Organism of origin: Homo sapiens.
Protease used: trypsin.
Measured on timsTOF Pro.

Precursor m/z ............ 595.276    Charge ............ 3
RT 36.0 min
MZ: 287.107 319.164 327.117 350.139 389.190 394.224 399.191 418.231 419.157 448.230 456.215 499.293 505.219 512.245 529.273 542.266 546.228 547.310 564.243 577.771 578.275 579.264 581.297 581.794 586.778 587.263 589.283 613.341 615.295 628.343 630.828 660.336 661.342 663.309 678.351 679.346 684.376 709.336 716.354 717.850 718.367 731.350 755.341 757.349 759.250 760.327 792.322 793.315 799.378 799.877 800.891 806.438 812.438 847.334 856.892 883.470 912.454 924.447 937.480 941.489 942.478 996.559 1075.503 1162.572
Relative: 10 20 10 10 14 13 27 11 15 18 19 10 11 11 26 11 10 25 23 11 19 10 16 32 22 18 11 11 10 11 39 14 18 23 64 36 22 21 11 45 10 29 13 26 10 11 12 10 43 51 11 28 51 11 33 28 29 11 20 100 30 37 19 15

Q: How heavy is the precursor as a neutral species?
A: (m/z − 1.00728) × 3 = 1782.806 Da.

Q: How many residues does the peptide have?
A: A total of 15 residues.

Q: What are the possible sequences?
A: ADYC[+71.0371]VSHMKPYVDGK
Probability: 99%
Lower-ranked matches: none

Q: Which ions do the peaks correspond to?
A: y3 319.164, b3 350.139, y4 418.231, y5 581.297, p-H2O+++ 589.283, y11++ 630.828, y6-H2O 660.336, y6 678.351, y12-NH3++ 709.336, y12++ 717.850, y13++ 799.378, y13++ iso1 799.877, y7 806.438, b7 847.334, y14++ 856.892, y8 937.480

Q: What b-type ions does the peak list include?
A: b3 and b7.